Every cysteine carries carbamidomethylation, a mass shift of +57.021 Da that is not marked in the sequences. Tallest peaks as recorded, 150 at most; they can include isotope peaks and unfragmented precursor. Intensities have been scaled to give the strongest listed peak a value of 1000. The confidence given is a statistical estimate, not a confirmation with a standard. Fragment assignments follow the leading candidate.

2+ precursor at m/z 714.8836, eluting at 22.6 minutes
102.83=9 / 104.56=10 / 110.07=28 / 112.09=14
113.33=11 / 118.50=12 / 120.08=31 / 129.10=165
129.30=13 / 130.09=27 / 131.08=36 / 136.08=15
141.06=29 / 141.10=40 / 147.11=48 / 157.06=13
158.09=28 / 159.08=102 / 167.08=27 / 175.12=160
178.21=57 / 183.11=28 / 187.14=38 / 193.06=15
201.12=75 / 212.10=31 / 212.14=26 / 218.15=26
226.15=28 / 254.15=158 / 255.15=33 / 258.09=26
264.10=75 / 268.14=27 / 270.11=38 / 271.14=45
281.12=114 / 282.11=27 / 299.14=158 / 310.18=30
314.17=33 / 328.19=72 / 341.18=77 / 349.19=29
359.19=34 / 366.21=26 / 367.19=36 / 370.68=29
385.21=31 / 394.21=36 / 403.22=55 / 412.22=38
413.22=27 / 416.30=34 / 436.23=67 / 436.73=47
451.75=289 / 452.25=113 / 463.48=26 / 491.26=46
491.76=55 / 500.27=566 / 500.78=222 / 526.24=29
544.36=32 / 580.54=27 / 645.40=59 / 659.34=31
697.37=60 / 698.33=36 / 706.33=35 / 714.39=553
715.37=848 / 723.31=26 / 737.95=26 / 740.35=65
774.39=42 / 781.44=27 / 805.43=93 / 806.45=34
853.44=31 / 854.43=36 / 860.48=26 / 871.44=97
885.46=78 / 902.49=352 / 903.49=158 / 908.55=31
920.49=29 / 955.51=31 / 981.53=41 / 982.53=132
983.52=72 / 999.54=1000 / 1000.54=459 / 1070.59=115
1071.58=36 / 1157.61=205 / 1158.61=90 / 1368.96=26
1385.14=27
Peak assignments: y8+ (999.54); y8++ (500.27); y8+ isotope (1000.54); y7+ (902.49); y7++ (451.75); y8++ isotope (500.78); y10+ (1157.61); y1-H2O+ (129.10); y7+ isotope (903.49); b3-H2O+ (254.15); y7++ isotope (452.25); b2+ (159.08); y6+ (805.43); y10+ isotope (1158.61); y7-NH3+ (885.46); b4-H2O+ (341.18); internal LS (201.12); internal PPCTQR (740.35); y5+ (645.40); y6++ (403.22); y8-NH3++ (491.76); y1+ (147.11); y8-H2O++ (491.26); y8-H2O+ (981.53); b5-H2O+ (412.22); a2+ (131.08); b4+ (359.19); y4+ (544.36); b2-H2O+ (141.06); internal LS-H2O (183.11); y1-NH3+ (130.09); internal PC (258.09); imm. R-NH3 (112.09)
Sequence: GTLSAPPCTQRIK (99%)
PTMs: only the fixed ones | Molecular formula: C60H105N19O19S | Theoretical neutral mass: 1427.7555 Da | Precursor mass error: -2.0 ppm | Share of listed intensity explained: 54% | Backbone bonds with an ion: 9 of 12 | Precursor neutral mass: 1427.753 Da | Stretches of unproven order: G1-T2, Q10-I12

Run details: Sample conditions: run type: standard. The method of fragmentation was HCD. Origin: chemical peptide synthesis.